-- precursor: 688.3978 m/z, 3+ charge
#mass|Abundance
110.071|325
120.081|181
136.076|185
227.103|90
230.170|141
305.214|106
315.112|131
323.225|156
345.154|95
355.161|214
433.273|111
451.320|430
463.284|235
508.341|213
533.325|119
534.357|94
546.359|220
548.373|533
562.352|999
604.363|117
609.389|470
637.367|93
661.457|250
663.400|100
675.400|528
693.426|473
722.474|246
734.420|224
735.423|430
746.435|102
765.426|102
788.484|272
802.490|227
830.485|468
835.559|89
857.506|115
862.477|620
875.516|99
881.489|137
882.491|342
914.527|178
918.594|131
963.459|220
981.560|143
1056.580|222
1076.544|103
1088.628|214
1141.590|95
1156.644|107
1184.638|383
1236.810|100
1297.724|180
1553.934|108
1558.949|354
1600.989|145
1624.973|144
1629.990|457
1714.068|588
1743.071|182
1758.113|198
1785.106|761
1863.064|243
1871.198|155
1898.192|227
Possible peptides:
1. [TMTpro]-LDAALSGVGLPGC[Carbamidomethyl]PK[TMTpro] (high, 99%)
Modified residues: a TMTpro tag on the N-terminus, carbamidomethylation on C13 and a TMTpro tag on K15 | Chemical formula: C79[13C]14H157N19[15N]4O26S | Precursor error: -1.3 ppm | Explained intensity: 23% | Bonds covered: 10 of 14 | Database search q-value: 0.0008 | Protein's organism: Rattus norvegicus | Neutral mass: 2062.172 Da
Ion assignments:
whole tag	305.214
int. PGC[Carbamidomethyl]	315.112
y1	451.320
b2	533.325
y2	548.373
b3	604.363
b4	675.400
y4	765.426
b5	788.484
b6-H2O	857.506
y5	862.477
b6	875.516
b7-H2O	914.527
b9	1088.628

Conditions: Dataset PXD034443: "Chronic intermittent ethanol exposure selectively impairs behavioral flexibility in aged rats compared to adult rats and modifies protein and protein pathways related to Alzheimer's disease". Source species: Rattus norvegicus. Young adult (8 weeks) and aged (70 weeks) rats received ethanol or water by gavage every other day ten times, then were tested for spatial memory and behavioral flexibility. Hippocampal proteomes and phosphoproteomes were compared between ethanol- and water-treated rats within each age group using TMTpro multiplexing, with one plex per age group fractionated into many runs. Sample conditions: material: hippocampus; time: young adult (8 weeks old at start); tmt mix: ethanol gavage and water gavage rats; fraction: 14. Digestion enzyme: trypsin. Run on Q Exactive HF.